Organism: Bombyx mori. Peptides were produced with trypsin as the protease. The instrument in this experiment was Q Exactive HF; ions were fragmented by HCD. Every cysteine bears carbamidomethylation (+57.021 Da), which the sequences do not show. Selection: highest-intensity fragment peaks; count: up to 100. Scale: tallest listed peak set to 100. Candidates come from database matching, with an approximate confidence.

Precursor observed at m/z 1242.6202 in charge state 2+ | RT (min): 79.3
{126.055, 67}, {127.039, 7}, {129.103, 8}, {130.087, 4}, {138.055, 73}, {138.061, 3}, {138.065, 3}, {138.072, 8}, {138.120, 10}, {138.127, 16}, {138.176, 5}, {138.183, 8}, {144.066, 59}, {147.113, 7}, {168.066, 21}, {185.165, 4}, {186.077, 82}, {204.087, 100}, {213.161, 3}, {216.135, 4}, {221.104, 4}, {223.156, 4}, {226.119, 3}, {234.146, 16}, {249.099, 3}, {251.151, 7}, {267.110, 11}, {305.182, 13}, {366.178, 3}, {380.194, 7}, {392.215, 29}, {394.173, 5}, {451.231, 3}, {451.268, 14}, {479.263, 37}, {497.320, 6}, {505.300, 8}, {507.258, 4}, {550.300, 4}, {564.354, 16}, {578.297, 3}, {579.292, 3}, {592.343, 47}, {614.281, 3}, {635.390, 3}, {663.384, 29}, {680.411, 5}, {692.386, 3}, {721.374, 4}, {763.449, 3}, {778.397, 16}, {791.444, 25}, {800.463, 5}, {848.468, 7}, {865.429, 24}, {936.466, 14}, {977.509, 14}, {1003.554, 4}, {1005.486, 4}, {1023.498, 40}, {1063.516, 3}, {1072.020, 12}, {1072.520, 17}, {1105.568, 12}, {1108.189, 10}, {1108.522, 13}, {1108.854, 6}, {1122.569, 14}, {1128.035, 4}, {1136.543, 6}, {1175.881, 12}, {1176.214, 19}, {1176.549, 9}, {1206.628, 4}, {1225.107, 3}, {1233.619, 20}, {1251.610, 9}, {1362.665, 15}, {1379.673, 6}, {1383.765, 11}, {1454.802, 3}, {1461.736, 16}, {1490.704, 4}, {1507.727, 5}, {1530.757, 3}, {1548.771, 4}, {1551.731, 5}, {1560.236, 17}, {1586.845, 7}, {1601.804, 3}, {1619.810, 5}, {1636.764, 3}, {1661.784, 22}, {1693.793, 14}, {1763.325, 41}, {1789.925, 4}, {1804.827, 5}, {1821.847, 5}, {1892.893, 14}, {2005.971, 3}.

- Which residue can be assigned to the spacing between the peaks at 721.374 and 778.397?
  Delta = 57.023; match: glycine (G) (residue mass 57.021).

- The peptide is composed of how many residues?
  Residue count: 24.

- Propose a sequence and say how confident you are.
  1) IVEHLAQGEQQEVSASGESLSASK, high

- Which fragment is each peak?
  129.103,y1-H2O
130.087,y1-NH3
147.113,y1
185.165,a2
213.161,b2
216.135,y2-H2O
234.146,y2
305.182,y3
366.178,internal VEH
380.194,internal EHL
392.215,y4
451.231,internal EHLA
451.268,a4
479.263,b4
505.300,y5
564.354,a5
592.343,b5
635.390,a6
663.384,b6
721.374,y7
763.449,a7
778.397,y8
791.444,b7
848.468,b8
865.429,y9
936.466,y10
977.509,b9
1005.486,y11-H2O
1023.498,y11
1063.516,y21-NH3(2+)
1072.020,y21(2+)
1072.520,y21(2+) M+1
1105.568,b10
1122.569,y12
1128.035,y22-NH3(2+)
1136.543,y22(2+)
1233.619,b11
1251.610,y13
1362.665,b12
1379.673,y14
1461.736,b13
1490.704,y15-NH3
1507.727,y15
1530.757,b14-H2O
1548.771,b14
1601.804,b15-H2O
1619.810,b15
1636.764,y16
1693.793,y17
1804.827,y18-NH3
1821.847,y18
1892.893,b18
2005.971,y20